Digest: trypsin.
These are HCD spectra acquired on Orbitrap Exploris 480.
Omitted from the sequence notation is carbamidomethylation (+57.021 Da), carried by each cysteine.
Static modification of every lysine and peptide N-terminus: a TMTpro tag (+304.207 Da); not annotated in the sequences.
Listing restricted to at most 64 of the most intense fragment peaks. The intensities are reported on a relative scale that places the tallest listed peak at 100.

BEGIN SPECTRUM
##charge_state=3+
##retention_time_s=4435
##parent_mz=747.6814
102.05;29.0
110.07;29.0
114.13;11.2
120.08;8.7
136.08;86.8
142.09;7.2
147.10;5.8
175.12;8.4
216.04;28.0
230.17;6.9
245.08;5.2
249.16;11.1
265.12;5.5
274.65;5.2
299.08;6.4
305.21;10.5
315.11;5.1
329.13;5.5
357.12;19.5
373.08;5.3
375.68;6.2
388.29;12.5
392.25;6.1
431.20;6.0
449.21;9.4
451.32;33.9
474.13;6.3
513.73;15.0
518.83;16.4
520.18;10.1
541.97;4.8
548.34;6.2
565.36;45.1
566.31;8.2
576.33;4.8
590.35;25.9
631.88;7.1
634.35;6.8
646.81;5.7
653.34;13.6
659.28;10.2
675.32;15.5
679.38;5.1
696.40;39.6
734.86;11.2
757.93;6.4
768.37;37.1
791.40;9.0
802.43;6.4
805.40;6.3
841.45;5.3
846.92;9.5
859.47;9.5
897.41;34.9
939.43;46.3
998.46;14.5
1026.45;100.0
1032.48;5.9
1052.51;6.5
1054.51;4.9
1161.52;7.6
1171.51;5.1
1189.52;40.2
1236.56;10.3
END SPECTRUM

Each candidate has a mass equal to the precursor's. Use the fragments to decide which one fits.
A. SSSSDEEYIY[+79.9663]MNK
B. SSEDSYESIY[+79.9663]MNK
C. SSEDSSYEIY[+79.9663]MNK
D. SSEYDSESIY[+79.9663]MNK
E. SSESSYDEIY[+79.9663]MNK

A, peptide SSSSDEEYIY[+79.9663]MNK.

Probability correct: 0.99
Interpreted peaks: E immonium = 102.05 | Y immonium = 136.08 | Y(ph) immonium = 216.04 | internal DE = 245.08 | intact tag = 305.21 | internal IY[+79.9663]-CO = 329.13 | internal IY[+79.9663] = 357.12 | b(1) = 392.25 | y(1) = 451.32 | internal YIY[+79.9663] = 520.18 | y(2)-NH3 = 548.34 | y(2) = 565.36 | b(3) = 566.31 | b(4) = 653.34 | y(3)-NH3 = 679.38 | y(3) = 696.40 | b(5) = 768.37 | b(6) = 897.41 | y(4) = 939.43 | a(7) = 998.46 | b(7) = 1026.45 | y(5) = 1052.51 | a(8) = 1161.52 | b(8)-H2O = 1171.51 | b(8) = 1189.52